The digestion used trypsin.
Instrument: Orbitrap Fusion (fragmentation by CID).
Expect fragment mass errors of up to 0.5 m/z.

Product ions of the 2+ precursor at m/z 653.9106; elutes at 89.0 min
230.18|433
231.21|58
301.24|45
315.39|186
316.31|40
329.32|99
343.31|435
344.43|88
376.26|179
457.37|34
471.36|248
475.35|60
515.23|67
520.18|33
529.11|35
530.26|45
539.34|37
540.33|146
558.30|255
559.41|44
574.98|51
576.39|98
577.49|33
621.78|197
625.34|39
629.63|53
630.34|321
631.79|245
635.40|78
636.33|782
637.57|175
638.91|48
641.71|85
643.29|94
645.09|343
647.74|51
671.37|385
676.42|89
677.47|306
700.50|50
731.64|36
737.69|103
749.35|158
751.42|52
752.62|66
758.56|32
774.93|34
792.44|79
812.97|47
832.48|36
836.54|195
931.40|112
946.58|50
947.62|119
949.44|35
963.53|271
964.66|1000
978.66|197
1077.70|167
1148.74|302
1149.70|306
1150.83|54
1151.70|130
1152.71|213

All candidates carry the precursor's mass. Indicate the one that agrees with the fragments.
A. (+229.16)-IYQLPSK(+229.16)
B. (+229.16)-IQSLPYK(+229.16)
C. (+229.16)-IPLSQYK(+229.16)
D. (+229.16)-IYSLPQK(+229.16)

It is B, (+229.16)-IQSLPYK(+229.16).

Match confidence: firm, 99%
Explained peaks:
| m/z | ion |
|---|---|
| 343.31 | b1+ |
| 376.26 | y1+ |
| 471.36 | b2+ |
| 530.26 | a3+ |
| 539.34 | y2+ |
| 540.33 | b3-H2O+ |
| 558.30 | b3+ |
| 559.41 | b3+ iso1 |
| 636.33 | y3+ |
| 645.09 | prec-H2O++ |
| 671.37 | b4+ |
| 749.35 | y4+ |
| 751.42 | b5-NH3+ |
| 836.54 | y5+ |
| 931.40 | b6+ |
| 946.58 | y6-H2O+ |
| 947.62 | y6-NH3+ |
| 964.66 | y6+ |